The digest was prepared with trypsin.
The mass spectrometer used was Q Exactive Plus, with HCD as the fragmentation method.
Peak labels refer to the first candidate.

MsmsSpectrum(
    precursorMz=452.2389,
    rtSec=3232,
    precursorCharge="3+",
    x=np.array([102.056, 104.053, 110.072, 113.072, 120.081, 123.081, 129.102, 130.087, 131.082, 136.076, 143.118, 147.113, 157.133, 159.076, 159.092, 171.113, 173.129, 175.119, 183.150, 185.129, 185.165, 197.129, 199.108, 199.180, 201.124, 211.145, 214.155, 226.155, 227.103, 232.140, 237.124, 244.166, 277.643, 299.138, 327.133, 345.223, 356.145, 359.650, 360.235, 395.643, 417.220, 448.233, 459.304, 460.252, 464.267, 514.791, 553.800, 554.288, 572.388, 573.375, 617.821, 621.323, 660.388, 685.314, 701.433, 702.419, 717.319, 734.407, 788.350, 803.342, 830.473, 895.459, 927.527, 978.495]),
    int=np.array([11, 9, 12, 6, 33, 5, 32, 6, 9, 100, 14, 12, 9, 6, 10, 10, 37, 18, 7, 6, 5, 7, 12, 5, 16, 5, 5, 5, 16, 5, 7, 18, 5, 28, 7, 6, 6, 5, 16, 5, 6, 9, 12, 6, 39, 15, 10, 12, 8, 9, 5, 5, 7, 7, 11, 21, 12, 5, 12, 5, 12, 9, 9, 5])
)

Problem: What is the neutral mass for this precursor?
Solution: A neutral mass of 1353.695 Da follows from (m/z − 1.00728) × 3.

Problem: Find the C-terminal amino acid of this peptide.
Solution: R (arginine).

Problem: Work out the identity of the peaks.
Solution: Imm-Y 136.076 | y8^2 464.267 | a2 299.138 | y1 175.119 | y3 360.235 | y9^2 514.791 | y4 459.304 | y7 830.473 | y6 701.433 | Imm-E 102.056 | y8 927.527 | y5 572.388 | b2 327.133 | PEE internal 356.145

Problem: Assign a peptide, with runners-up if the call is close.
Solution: YYTPEELVGKR
Est. probability: 0.99

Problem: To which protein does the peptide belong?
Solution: Methionyl-tRNA synthetase (GL50803_004606, A8BAA4, Giardia intestinalis), residues 108 to 118.

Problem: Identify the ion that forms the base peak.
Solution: Assignment for m/z 136.076: Imm-Y, i.e. the immonium ion of tyrosine.